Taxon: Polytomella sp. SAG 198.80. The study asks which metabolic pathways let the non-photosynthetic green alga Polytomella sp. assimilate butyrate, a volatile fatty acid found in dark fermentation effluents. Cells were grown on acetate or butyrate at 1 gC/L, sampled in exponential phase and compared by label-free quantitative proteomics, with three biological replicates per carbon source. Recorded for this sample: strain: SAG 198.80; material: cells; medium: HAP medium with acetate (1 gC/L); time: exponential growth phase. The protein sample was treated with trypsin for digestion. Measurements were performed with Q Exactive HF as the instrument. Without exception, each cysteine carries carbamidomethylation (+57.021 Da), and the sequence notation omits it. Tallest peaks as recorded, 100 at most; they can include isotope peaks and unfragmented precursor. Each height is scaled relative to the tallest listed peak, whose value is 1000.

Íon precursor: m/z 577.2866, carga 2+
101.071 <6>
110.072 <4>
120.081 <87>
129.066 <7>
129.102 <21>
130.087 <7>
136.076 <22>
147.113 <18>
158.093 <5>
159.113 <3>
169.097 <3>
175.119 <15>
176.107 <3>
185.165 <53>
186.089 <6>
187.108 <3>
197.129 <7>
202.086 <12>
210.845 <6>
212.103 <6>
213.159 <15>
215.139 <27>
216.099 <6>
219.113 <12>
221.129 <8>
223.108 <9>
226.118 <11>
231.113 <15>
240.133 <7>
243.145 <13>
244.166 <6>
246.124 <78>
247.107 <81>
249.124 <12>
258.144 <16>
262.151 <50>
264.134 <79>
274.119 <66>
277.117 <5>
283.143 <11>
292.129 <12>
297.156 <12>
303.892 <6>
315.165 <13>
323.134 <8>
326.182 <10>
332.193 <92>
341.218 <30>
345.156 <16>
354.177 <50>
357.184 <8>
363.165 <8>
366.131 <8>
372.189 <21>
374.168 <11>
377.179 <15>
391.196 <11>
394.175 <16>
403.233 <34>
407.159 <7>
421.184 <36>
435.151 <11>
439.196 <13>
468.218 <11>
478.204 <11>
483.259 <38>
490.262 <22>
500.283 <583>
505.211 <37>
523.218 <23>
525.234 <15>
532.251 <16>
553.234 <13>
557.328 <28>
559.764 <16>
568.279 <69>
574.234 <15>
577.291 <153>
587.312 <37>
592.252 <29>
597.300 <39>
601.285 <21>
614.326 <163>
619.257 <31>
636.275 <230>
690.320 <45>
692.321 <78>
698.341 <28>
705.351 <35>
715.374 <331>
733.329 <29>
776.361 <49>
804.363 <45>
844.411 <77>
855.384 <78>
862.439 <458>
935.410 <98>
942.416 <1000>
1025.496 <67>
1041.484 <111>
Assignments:
m/z 101.07: a1+
m/z 120.08: imm. F
m/z 129.07: int AG
m/z 129.10: y1-H2O+
m/z 130.09: y1-NH3+
m/z 136.08: imm. Y
m/z 147.11: y1+
m/z 158.09: int GQ-CO
m/z 169.10: int PA
m/z 186.09: int GQ
m/z 212.10: int NP
m/z 216.10: int TN
m/z 221.13: int FT-CO
m/z 226.12: int PAG
m/z 231.11: int FT-H2O
m/z 249.12: int FT
m/z 258.14: y2-NH3+
m/z 264.13: a2+
m/z 274.12: b2-H2O+
m/z 283.14: int NPA
m/z 292.13: b2+
m/z 315.17: y3-NH3+
m/z 332.19: y3+
m/z 345.16: int FTN-H2O
m/z 354.18: int PAGQ
m/z 363.17: int FTN
m/z 403.23: y4+
m/z 421.18: b3-H2O+
m/z 439.20: b3+
m/z 483.26: y5-NH3+
m/z 500.28: y5+
m/z 523.22: b4-NH3+
m/z 568.28: precursor-H2O++
m/z 597.30: y6-NH3+
m/z 614.33: y6+
m/z 636.28: b5-H2O+
m/z 698.34: y7-NH3+
m/z 715.37: y7+
m/z 733.33: b6-H2O+
m/z 804.36: b7-H2O+
m/z 862.44: y8+
m/z 1025.50: y9+
Leading candidate: QYFTNPAGQK - 99%
PTMs: none
Elemental formula: C52H76N14O16
Precursor mass error: +2.0 ppm
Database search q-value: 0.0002